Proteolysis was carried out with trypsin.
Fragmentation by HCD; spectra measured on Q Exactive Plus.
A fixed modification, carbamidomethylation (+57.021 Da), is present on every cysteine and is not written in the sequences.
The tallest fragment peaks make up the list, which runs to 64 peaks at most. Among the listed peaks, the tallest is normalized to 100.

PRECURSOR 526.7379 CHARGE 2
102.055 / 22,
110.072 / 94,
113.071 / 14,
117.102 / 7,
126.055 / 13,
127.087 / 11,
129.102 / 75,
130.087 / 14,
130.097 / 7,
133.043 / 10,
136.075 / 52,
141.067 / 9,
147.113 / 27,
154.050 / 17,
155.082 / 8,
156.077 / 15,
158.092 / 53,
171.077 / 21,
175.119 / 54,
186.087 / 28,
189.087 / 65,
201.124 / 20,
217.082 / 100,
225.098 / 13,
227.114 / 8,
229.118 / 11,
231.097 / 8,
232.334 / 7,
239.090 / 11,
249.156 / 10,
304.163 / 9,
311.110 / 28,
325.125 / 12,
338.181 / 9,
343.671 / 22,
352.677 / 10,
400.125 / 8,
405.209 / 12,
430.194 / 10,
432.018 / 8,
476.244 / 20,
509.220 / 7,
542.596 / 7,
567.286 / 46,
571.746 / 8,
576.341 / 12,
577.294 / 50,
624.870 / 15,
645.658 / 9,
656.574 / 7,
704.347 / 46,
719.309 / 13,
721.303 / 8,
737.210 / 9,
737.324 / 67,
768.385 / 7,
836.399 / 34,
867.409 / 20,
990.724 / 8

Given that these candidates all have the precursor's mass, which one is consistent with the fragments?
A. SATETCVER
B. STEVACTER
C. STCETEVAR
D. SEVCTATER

D: SEVCTATER.

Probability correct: 99%
Ions assigned: 102.055 = immonium E, 133.043 = immonium C(cam), 158.092 = y1-NH3, 175.119 = y1, 189.087 = a2, 217.082 = b2, 304.163 = y2, 405.209 = y3, 476.244 = y4, 577.294 = y5, 719.309 = y6-H2O, 737.324 = y6, 836.399 = y7